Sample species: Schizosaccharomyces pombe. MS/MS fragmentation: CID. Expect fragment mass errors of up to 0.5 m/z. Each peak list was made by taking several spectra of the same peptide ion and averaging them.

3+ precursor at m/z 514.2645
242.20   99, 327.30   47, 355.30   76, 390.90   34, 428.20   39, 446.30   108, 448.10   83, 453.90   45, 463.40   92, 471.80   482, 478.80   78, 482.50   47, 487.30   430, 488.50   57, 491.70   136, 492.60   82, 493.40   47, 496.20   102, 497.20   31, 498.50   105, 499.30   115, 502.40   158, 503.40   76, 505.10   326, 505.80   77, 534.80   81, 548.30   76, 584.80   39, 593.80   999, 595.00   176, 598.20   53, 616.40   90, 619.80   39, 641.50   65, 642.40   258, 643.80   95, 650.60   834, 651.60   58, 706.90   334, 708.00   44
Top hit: GAILGHESC[Carbamidomethyl]GIVAEK
Confidence in the match: confident
Lower-ranked matches: none
Modified residues: carbamidomethylation on C9; Monoisotopic mass: 1539.7715 Da; From protein: Zinc-type alcohol dehydrogenase-like protein C1198.01 (SPBC1198.01, Q9P6I8); Position in protein: 92-106
Marked peaks: 242.20 b3; 355.30 b4; 446.30 y4; 463.40 b9^2; 471.80 y13^3; 491.70 b10^2; 548.30 b11^2; 593.80 y11^2; 616.40 y6; 650.60 y12^2; 706.90 y13^2